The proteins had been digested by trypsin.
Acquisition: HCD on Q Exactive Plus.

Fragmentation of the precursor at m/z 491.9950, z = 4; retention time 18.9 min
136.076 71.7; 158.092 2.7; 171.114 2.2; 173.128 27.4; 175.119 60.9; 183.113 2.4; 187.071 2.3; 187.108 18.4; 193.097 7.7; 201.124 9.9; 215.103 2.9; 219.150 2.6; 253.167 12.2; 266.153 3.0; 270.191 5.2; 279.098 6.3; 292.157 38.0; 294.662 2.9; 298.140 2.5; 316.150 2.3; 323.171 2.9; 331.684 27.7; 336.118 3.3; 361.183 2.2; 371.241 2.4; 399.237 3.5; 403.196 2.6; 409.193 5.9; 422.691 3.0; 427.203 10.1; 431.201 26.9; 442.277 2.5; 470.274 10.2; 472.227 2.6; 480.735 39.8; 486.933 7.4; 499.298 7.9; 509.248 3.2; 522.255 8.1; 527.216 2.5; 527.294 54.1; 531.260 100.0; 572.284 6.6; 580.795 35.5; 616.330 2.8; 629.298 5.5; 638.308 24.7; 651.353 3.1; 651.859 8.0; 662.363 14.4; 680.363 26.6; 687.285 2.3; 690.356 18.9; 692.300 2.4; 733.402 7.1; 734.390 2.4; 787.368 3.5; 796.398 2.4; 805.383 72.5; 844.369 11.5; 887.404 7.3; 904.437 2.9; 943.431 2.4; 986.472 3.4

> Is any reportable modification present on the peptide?
No modification to report.

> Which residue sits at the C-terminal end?
Residue: arginine (R).

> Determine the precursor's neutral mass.
It is 1963.951 Da, since (m/z − 1.00728) × 4 gives that value.

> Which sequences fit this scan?
- LREAGYDVTVYDRHDR - 99%

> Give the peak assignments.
{"y8^2": 531.260, "b7": 805.383, "immonium Y": 136.076, "y1": 175.119, "b5": 527.294, "y7^2": 480.735, "y4^2": 292.157, "y9^2": 580.795, "VT-28 internal": 173.128, "y6^2": 431.201, "y10^2": 638.308, "b6": 690.356, "DV-28 internal": 187.108, "a6": 662.363, "b2-17": 253.167, "y6-17": 844.369, "b4": 470.274, "y3": 427.203, "VT internal": 201.124, "y8-18^2": 522.255, "a5": 499.298, "b15-17^2": 887.404, "y9-17^2": 572.284, "YD internal": 279.098, "y3-18": 409.193, "y10-18^2": 629.298, "b2": 270.191, "b7-18": 787.368, "b3": 399.237, "GYD internal": 336.118, "y6-17^2": 422.691, "DV internal": 215.103, "y1-17": 158.092, "y7-17^2": 472.227, "b7^2": 403.196, "a4": 442.277, "DVT-18 internal": 298.140, "VT-18 internal": 183.113, "y7-17": 943.431, "a3": 371.241, "DVT internal": 316.150}

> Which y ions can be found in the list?
y1, y3, y4, y6, y7, y8, y9 and y10.